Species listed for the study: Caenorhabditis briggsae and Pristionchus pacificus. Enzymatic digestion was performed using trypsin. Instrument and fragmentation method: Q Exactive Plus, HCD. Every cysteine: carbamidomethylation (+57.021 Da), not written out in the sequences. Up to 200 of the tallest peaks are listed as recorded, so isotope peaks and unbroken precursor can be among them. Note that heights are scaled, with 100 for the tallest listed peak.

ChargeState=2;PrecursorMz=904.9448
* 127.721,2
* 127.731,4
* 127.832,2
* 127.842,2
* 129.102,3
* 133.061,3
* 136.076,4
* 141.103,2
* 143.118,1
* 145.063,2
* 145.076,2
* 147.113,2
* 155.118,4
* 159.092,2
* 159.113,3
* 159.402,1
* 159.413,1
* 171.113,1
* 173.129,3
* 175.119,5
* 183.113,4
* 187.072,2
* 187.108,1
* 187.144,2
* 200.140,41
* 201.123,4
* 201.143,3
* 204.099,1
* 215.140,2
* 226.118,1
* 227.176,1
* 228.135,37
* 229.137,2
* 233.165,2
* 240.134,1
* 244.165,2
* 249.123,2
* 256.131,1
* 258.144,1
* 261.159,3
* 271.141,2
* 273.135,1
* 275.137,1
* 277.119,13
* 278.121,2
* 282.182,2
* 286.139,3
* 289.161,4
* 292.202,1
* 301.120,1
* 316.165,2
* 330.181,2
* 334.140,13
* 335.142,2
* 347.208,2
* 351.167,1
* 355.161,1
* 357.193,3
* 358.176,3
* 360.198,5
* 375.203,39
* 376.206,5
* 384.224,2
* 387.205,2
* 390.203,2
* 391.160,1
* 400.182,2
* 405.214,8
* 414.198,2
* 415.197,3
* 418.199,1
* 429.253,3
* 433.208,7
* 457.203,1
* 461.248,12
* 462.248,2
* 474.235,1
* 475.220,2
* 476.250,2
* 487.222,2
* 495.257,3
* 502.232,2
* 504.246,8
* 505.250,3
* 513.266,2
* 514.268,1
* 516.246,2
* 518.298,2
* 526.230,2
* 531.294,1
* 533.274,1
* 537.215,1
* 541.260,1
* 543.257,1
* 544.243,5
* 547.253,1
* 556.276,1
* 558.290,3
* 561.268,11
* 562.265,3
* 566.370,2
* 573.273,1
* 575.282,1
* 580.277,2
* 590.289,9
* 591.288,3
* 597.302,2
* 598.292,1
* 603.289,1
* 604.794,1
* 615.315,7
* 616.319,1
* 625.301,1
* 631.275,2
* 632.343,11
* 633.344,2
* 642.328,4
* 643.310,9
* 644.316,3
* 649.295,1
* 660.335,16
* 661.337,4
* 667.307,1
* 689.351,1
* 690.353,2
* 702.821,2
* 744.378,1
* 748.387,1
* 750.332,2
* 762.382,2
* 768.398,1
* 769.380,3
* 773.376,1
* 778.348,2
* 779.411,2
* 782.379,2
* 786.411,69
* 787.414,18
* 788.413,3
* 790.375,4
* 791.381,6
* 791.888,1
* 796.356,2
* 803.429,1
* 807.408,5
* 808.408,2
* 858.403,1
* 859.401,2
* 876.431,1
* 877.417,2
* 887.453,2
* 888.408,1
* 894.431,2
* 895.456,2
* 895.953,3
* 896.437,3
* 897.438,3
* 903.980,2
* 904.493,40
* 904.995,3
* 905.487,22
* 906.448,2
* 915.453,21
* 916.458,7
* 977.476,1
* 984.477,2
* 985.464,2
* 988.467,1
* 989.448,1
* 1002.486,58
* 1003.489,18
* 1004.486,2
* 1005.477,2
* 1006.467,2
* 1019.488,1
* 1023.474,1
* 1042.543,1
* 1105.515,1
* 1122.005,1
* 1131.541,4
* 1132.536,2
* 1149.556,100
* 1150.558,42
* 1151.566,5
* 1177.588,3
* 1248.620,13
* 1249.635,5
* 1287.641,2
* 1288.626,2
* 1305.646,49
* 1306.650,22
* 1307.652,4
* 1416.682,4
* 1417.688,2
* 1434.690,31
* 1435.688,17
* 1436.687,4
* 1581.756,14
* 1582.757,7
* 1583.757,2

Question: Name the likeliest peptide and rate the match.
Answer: NLFEGVFSEPVETANR
Chance of being right: 0.99

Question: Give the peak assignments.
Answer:
175.119,y1
289.161,y2
360.198,y3
461.248,y4
590.289,y5
786.411,y7
915.453,y8
1002.486,y9
1149.556,y10
575.282,y10++
1248.620,y11
1305.646,y12
1434.690,y13
1581.756,y14
791.381,y14++
228.135,b2
375.203,b3
504.246,b4
561.268,b5
660.335,b6
807.408,b7
894.431,b8
1023.474,b9
768.398,y7-H2O
769.380,y7-NH3
984.477,y9-H2O
985.464,y9-NH3
1131.541,y10-H2O
1287.641,y12-H2O
1288.626,y12-NH3
1416.682,y13-H2O
782.379,y14-H2O++
357.193,b3-H2O
358.176,b3-NH3
487.222,b4-NH3
543.257,b5-H2O
544.243,b5-NH3
642.328,b6-H2O
643.310,b6-NH3
790.375,b7-NH3
876.431,b8-H2O
877.417,b8-NH3
1005.477,b9-H2O
200.140,a2
347.208,a3
476.250,a4
533.274,a5
632.343,a6
779.411,a7
896.437,parent-NH3++
187.072,EG internal
233.165,LF-CO internal
249.123,FE-CO internal
261.159,LF internal
277.119,FE internal
286.139,EGV internal
334.140,FEG internal
390.203,LFE internal
433.208,FEGV internal
201.143,a2 isotope
229.137,b2 isotope
278.121,FE internal isotope
335.142,FEG internal isotope
376.206,b3 isotope
462.248,y4 isotope
505.250,b4 isotope
591.288,y5 isotope
633.344,a6 isotope
644.316,b6-NH3 isotope
661.337,b6 isotope
787.414,y7 isotope
788.413,y7 2nd isotope
791.888,y14++ isotope
808.408,b7 isotope
916.458,y8 isotope
1003.489,y9 isotope
1004.486,y9 2nd isotope
1132.536,y10-H2O isotope
1150.558,y10 isotope
1151.566,y10 2nd isotope
1306.650,y12 isotope
1307.652,y12 2nd isotope
1417.688,y13-H2O isotope
1435.688,y13 isotope
1436.687,y13 2nd isotope
1582.757,y14 isotope
1583.757,y14 2nd isotope

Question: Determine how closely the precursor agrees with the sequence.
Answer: That is an error of +0.5 ppm, since the calculated m/z is 904.9443.

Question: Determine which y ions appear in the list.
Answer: y1, y2, y3, y4, y5, y7, y8, y9, y10, y11, y12, y13 and y14.

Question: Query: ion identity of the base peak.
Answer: That's y10 at m/z 1149.556, in other words the last 10 residues (FSEPVETANR), charge 1+.

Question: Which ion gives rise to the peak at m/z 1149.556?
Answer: What appears at m/z 1149.556 is y10, namely the last 10 residues (FSEPVETANR), charge 1+.